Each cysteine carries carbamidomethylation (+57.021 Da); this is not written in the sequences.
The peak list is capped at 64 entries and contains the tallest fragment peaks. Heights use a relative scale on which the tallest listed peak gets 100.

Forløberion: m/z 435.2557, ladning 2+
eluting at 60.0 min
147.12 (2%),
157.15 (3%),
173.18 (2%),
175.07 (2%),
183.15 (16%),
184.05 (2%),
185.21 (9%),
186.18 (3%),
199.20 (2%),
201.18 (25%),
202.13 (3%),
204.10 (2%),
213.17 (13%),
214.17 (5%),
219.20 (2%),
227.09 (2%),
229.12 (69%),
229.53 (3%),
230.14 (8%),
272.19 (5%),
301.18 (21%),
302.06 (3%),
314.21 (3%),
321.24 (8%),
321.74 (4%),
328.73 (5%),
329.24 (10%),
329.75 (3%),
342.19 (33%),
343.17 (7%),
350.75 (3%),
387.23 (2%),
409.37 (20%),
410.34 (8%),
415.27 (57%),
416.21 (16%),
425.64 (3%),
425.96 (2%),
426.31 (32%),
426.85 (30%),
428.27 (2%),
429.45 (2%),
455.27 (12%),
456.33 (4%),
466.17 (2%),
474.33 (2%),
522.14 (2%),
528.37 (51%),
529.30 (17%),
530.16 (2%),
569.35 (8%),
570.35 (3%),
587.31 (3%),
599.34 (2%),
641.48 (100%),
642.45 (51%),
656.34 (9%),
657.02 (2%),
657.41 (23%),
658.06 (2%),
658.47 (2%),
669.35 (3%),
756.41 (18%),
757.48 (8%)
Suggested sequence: LDLINPGK
Estimated probability: 99%
Other candidates: none
Modifications: none | Molecular formula: C39H68N10O12 | Monoisotopic mass: 868.5018 Da | Precursor mass error: -5.7 ppm | Intensity explained: 69% | Cleavages seen: 7 of 7 | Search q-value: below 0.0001 | Neutral mass: 868.497 Da | Residues the ladder does not order: none
Peaks accounted for: y1+ at 147.12; a2+ at 201.18; y2+ at 204.10; b2+ at 229.12; y3+ at 301.18; a3+ at 314.21; y6++ at 321.24; b3+ at 342.19; y4+ at 415.27; y4+ M+1 at 416.21; precursor-H2O++ at 426.31; b4+ at 455.27; b4+ M+1 at 456.33; y5+ at 528.37; y5+ M+1 at 529.30; b5+ at 569.35; b5+ M+1 at 570.35; y6+ at 641.48; y6+ M+1 at 642.45; y7+ at 756.41; y7+ M+1 at 757.48

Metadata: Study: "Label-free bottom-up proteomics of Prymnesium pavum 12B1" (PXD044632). Taxon: Prymnesium parvum. The enzyme used for digestion was trypsin. The fragmentation method was CID, and the measurements were made on Orbitrap Fusion. Expect fragment mass errors of up to 0.5 m/z.